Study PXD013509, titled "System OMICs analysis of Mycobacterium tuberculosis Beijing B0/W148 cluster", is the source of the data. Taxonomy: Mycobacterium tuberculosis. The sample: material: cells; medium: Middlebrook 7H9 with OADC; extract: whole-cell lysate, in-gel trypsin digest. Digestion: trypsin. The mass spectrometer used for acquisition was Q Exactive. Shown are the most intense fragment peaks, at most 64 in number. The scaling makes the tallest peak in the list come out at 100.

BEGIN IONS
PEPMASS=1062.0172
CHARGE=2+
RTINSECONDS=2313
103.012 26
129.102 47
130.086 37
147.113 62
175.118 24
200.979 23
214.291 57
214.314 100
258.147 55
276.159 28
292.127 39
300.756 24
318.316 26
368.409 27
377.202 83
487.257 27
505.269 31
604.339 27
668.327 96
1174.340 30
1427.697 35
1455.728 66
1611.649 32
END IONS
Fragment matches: 147.113 -> y1, 276.159 -> y2, 377.202 -> y3, 505.269 -> y4, 668.327 -> y5, 1455.728 -> b13, 129.102 -> y1-H2O, 130.086 -> y1-NH3, 258.147 -> y2-H2O, 487.257 -> y4-H2O
Match: EEADVRNQAETLVYQTEK - 0.90
Modifications: none | Chemical formula: C89H143N25O35 | Theoretical neutral mass: 2122.0178 Da | Error: +0.9 ppm | Bonds covered: 5 of 17 | Source protein: Chaperone protein DnaK (dnaK, P9WMJ9) | Protein's organism: Mycobacterium tuberculosis | Order taken from the database: E1-V13